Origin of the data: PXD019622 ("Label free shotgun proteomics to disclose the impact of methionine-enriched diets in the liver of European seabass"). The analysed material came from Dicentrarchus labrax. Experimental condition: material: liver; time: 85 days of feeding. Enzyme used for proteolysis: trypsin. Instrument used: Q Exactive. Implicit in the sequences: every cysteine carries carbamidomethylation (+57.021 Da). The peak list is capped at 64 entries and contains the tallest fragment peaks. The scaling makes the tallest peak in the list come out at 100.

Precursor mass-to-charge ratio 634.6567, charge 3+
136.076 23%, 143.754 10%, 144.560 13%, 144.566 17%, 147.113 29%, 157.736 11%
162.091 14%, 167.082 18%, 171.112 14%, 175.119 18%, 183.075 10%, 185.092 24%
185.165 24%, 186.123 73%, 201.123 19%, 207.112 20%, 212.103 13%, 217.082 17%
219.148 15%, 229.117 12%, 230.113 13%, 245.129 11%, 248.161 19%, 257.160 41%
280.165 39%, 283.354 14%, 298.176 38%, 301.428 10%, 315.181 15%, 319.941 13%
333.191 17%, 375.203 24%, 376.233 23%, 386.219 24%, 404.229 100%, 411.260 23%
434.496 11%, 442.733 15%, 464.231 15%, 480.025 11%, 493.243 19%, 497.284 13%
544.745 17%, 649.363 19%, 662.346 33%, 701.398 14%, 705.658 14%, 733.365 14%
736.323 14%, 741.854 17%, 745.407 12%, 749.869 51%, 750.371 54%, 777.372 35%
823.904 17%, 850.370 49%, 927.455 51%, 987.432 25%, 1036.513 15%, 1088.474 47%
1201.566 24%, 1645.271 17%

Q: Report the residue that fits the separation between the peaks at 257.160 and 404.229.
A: The residue matching the gap of 147.069 is phenylalanine (F), residue mass 147.068.

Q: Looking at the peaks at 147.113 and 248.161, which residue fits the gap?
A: Spacing 101.048 -> threonine (T), residue mass 101.048.

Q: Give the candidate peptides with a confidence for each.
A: AGKFPSLLTHNENMNTK 99%

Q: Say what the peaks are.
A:
147.11  y1
248.16  y2
493.24  y4
736.32  y6
850.37  y7
987.43  y8
1088.47  y9
544.75  y9^2
1201.57  y10
749.87  y13^2
257.16  b3
404.23  b4
701.40  b7
386.22  b4-H2O
376.23  a4
280.17  internal PSL-H2O
298.18  internal PSL
333.19  internal GKF
411.26  internal PSLL
649.36  internal PSLLTH
750.37  y13^2 13C